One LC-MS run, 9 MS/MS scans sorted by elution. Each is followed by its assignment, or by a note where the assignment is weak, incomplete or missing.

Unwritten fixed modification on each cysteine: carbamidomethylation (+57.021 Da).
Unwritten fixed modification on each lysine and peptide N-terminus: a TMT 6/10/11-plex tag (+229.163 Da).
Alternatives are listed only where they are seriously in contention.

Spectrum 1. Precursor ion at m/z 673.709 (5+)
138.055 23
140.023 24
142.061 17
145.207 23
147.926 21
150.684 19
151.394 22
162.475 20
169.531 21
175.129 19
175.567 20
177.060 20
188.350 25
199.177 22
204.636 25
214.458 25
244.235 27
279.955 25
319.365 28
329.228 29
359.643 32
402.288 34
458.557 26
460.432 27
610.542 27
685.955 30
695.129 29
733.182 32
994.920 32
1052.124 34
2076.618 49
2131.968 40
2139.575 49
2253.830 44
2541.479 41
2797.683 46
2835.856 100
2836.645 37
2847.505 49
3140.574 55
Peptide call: unidentified

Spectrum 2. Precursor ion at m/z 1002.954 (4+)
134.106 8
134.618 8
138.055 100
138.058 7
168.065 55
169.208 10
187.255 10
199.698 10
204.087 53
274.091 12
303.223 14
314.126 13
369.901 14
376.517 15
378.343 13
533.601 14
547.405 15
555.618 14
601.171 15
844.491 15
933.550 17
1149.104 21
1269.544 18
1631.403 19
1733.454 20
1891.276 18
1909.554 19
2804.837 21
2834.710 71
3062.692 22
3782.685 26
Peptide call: no reliable match

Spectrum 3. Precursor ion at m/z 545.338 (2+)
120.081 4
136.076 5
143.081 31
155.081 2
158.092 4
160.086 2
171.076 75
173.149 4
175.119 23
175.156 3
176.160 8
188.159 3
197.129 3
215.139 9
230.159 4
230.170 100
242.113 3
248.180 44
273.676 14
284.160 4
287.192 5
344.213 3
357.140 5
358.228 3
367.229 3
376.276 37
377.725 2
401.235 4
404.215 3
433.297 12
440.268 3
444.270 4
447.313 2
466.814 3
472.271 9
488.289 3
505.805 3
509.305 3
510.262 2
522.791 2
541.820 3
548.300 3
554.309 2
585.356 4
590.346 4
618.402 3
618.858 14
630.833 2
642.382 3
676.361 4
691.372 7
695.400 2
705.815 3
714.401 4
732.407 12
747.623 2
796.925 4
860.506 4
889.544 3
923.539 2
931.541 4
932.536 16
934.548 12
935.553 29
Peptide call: GGGALEK, probability 75%
Matched peaks: 376.276 y1, 618.402 y3, 287.192 b1, 344.213 b2, 401.235 b3, 472.271 b4, 585.356 b5, 714.401 b6, 488.289 y2-17, 230.170 tag ion

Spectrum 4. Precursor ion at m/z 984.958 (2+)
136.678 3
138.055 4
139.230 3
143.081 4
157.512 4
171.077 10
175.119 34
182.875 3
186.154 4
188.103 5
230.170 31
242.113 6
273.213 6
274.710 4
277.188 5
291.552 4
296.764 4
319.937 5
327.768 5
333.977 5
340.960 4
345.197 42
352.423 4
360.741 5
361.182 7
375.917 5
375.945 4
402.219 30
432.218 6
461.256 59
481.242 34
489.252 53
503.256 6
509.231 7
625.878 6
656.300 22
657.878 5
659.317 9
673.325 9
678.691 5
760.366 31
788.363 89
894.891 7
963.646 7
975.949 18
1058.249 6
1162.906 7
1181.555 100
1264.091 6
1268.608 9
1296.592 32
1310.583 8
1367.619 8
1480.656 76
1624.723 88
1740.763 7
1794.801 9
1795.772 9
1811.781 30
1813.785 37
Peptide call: no peptide assigned

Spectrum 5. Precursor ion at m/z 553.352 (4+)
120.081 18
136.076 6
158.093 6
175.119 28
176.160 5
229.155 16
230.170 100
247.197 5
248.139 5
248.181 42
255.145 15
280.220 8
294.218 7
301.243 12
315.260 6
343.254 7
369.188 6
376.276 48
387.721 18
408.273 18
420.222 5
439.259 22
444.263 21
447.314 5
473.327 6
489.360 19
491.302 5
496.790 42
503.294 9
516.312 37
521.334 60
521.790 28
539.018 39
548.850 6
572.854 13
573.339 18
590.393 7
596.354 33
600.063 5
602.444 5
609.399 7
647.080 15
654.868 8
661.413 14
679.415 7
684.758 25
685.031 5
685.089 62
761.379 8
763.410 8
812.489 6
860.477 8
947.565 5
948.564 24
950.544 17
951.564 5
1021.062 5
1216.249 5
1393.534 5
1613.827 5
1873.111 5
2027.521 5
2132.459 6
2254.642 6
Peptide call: KVESELIKPINPR, probability 90%
Protein's organism: Homo sapiens
Matched peaks: 175.119 y1, 596.354 y5, 590.393 y8^2, 812.489 y12^2, 294.218 b1^2, 408.273 b3^2, 516.312 b5^2, 572.854 b6^2, 539.018 b8^3, 647.080 b11^3, 158.093 y1-17, 255.145 y2-17, 369.188 y3-17, 548.850 parent-18^4, 230.170 tag ion

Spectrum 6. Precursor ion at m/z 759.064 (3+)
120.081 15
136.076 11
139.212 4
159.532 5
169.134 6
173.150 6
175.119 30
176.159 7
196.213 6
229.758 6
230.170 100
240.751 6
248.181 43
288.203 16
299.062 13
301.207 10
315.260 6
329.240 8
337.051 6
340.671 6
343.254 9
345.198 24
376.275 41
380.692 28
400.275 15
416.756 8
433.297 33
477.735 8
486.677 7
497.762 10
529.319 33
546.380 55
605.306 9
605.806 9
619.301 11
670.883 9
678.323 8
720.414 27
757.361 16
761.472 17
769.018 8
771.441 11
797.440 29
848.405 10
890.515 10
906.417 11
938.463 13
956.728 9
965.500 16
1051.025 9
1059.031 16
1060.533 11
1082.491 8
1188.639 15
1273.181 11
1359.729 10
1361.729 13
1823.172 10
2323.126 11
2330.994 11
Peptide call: no confident match

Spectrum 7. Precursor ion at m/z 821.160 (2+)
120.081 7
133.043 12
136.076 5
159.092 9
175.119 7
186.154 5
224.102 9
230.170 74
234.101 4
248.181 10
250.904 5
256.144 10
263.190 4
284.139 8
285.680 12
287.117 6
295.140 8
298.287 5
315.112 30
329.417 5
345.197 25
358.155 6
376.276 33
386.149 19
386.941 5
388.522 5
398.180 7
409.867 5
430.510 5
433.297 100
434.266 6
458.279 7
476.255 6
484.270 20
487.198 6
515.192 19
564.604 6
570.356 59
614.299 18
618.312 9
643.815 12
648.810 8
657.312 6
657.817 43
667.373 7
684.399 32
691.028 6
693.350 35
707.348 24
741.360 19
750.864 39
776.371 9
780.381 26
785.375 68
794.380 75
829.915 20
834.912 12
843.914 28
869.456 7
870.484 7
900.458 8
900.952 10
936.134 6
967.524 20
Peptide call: not identified

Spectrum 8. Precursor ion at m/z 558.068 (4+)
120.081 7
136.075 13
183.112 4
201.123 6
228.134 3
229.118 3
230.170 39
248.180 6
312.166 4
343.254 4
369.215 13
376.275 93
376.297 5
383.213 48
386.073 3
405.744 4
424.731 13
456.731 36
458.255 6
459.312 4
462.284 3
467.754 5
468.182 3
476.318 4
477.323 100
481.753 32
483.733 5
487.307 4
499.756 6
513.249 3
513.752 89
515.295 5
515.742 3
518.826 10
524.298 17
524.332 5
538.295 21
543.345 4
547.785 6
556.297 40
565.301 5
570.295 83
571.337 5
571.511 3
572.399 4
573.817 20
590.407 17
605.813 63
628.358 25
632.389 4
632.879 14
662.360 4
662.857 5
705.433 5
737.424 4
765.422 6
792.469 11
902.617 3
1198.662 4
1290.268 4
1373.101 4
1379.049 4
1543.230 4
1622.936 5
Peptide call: not identified

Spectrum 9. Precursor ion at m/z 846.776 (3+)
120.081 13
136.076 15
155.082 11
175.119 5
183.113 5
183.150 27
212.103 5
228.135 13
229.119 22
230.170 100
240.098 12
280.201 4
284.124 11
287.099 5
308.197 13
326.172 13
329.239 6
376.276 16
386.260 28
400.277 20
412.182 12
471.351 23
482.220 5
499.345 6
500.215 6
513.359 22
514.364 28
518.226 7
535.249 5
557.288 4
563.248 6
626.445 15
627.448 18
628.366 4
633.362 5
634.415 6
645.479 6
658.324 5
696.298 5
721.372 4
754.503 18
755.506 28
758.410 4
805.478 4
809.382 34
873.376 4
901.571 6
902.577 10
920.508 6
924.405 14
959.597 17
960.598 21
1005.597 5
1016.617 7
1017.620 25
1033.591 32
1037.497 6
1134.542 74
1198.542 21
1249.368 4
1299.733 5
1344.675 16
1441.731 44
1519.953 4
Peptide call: no peptide assigned

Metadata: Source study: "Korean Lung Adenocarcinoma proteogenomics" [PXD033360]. The sample under study is from Homo sapiens. Recorded for this sample: material: lung tissue; clinical group: never-smoker lung adenocarcinoma without EGFR or ALK alteration; extract: tryptic peptides, high-pH reversed-phase fraction, global proteome; fraction: 12. The proteins were cleaved with trypsin. How were the spectra acquired? On Q Exactive, using HCD.